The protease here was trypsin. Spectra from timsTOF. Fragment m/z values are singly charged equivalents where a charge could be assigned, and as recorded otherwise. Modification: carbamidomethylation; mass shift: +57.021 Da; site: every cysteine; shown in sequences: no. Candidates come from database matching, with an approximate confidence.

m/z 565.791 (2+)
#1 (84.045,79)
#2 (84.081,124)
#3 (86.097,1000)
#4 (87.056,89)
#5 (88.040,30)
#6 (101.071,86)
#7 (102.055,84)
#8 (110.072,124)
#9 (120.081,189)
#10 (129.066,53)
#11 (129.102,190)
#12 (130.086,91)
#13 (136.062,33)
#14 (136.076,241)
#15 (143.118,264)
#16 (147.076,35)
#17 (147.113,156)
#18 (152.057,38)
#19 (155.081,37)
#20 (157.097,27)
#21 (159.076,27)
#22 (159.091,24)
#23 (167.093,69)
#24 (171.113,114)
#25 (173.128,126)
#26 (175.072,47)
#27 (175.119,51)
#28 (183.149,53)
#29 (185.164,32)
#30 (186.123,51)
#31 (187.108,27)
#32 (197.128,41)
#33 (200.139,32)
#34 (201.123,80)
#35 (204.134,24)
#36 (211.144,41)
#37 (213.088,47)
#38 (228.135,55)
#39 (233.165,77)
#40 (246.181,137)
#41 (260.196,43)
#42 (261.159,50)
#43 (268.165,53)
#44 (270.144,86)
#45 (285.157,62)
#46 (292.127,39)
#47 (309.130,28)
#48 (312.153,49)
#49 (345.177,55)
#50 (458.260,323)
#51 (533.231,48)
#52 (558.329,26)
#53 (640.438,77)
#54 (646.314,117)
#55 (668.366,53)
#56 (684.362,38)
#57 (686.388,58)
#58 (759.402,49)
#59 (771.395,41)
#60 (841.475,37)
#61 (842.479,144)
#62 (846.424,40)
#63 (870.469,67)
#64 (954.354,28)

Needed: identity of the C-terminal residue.
Arginine (R)

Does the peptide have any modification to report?
No reportable modification.

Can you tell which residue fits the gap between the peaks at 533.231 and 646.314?
The difference is 113.083, which corresponds to leucine or isoleucine (L/I), residue mass 113.084.

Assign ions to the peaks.
175.119 is y1, 533.231 is y4, 646.314 is y5, 759.402 is y6, 846.424 is y7, 171.113 is b2, 285.157 is b3, 143.118 is a2, 84.045 is imm(E-H2O), 86.097 is imm(L/I), 87.056 is imm(N), 88.040 is imm(D), 102.055 is imm(E)

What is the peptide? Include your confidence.
GLNSLLDENR
Match confidence: 99%

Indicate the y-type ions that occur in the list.
y1, y4, y5, y6 and y7.